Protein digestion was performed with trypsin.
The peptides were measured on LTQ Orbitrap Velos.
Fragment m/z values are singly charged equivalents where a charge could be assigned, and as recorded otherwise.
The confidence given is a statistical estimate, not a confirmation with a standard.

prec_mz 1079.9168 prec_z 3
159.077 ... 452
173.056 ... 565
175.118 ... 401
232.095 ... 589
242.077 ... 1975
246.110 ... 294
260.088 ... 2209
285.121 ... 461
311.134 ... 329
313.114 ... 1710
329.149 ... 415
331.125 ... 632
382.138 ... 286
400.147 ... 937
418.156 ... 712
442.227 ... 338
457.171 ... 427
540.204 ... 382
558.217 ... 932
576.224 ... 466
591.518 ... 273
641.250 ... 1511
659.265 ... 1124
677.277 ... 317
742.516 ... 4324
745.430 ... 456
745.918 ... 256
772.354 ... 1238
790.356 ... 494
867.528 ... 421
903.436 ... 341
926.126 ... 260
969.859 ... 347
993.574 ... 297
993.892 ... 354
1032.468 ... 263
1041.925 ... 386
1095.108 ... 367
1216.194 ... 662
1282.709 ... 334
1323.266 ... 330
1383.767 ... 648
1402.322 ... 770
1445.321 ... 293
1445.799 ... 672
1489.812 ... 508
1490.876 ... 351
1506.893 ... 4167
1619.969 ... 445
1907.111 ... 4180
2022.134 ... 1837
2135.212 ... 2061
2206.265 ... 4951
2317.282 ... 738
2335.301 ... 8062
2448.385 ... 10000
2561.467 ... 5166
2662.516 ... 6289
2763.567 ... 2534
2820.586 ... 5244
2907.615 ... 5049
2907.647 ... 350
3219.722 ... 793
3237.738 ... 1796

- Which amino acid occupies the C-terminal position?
  R (arginine).

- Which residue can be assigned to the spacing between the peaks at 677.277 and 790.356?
  The separation is 113.079, consistent with leucine or isoleucine (L/I) at residue mass 113.084.

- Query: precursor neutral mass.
  Take the m/z, subtract 1.00728, multiply what remains by 3, and you get 3236.729 Da.

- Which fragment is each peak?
  175.118 -> y1; 742.516 -> y4; 1506.893 -> y11; 1619.969 -> y12; 1907.111 -> y14; 2022.134 -> y15; 2135.212 -> y16; 2206.265 -> y17; 2335.301 -> y18; 2448.385 -> y19; 2561.467 -> y20; 2662.516 -> y21; 2763.567 -> y22; 2820.586 -> y23; 2907.615 -> y24; 173.056 -> b2; 260.088 -> b3; 331.125 -> b4; 418.156 -> b5; 576.224 -> b7; 677.277 -> b8; 790.356 -> b9; 903.436 -> b10; 745.430 -> y11-NH3++; 1095.108 -> y17-NH3++; 2317.282 -> y18-H2O; 1445.799 -> y24-NH3++; 242.077 -> b3-H2O; 313.114 -> b4-H2O; 400.147 -> b5-H2O; 457.171 -> b6-H2O; 558.217 -> b7-H2O; 659.265 -> b8-H2O; 772.354 -> b9-H2O; 232.095 -> a3; 3237.738 -> p; 159.077 -> internal SA; 246.110 -> internal SAS

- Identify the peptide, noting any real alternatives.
  DGSASGTTLLEALDC(pam)ILPPTRPTDK(tmt)PLR (99%)

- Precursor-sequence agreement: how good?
  The computed m/z is 1079.9165; the error is therefore +0.2 ppm.

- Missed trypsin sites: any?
  Count: 0.

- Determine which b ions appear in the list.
  b2, b3, b4, b5, b7, b8, b9 and b10.